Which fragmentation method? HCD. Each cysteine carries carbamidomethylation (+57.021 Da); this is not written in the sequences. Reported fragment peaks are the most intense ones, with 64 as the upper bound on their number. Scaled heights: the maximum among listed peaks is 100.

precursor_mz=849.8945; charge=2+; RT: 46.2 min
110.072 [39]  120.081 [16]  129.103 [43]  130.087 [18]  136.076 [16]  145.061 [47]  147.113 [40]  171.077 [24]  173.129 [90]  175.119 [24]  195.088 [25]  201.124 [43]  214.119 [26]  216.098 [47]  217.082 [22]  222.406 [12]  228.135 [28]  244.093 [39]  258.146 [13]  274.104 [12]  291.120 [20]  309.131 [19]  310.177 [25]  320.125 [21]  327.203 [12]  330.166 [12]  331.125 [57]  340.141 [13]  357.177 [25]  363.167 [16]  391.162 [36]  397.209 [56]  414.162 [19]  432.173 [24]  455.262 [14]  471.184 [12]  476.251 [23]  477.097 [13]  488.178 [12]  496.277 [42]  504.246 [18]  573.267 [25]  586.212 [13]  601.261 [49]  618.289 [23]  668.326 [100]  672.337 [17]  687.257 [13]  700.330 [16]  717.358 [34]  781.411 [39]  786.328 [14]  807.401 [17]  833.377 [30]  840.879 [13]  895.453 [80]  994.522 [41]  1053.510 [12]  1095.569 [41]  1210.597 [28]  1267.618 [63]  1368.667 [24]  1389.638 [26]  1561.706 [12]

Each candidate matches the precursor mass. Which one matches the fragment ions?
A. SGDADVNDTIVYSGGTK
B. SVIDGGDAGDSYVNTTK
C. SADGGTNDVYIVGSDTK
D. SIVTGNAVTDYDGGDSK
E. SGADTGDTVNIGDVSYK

Answer: E
A count of matched b and y ions gives 4 for A, 1 for B, 5 for C, 2 for D and 16 for E.

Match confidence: very high, 99%
Fragment annotation:
129.103 → y1-18
130.087 → y1-17
136.076 → imm Y
145.061 → b2
147.113 → y1
173.129 → int(TV-28)
201.124 → int(TV)
214.119 → int(VN)
216.098 → b3
217.082 → int(DT)
228.135 → int(NI)
244.093 → int(GAD)
274.104 → int(DTG)
310.177 → y2
327.203 → int(VNI)
331.125 → b4
397.209 → y3
414.162 → b5-18
432.173 → b5
471.184 → b6-18
496.277 → y4
586.212 → b7-18
668.326 → y6
687.257 → b8-18
781.411 → y7
786.328 → b9-18
895.453 → y8
994.522 → y9
1095.569 → y10
1210.597 → y11
1267.618 → y12
1368.667 → y13